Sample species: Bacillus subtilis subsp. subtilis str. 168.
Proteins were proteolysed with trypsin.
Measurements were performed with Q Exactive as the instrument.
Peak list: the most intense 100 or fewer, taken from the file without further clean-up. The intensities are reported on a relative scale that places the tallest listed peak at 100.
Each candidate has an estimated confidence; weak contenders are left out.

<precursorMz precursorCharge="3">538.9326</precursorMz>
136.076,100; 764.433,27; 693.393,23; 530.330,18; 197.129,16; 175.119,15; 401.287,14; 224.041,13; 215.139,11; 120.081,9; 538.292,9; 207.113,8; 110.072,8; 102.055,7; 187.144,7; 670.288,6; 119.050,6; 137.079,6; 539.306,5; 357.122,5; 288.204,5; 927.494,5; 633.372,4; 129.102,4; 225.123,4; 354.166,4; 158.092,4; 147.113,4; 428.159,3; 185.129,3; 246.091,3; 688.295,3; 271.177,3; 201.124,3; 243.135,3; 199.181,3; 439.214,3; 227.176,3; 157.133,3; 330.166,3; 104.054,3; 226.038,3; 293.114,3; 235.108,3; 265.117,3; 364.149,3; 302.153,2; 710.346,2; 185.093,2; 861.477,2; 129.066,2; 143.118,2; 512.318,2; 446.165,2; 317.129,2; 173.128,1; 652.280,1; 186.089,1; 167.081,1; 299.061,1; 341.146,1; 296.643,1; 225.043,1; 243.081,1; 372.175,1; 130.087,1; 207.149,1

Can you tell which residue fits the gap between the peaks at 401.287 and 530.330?
That is a gap of 129.043, so it matches glutamate (E) (residue mass 129.043).

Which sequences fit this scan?
EIEMNAYAYELIR (0.99)

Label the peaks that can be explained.
a1+: 102.055
Imm-M: 104.054
Imm-Y: 136.076
Imm-Y iso1: 137.079
y1-NH3+: 158.092
y1+: 175.119
internal NA: 186.089
internal LI-CO: 199.181
internal AY-CO: 207.113
a2+: 215.139
b2-H2O+: 225.123
internal LI: 227.176
internal AY: 235.108
b2+: 243.135
internal MN: 246.091
internal YE-CO: 265.117
y2-NH3+: 271.177
y2+: 288.204
internal YE: 293.114
internal MNA: 317.129
b3-H2O+: 354.166
internal AYE: 364.149
b3+: 372.175
y3+: 401.287
y4-H2O+: 512.318
y4+: 530.330
b6-H2O+: 670.288
b6+: 688.295
y5+: 693.393
y6+: 764.433
y7+: 927.494

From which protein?
Uncharacterized protein YslB (yslB, P42955), residues 14 to 26.

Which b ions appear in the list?
b2, b3 and b6.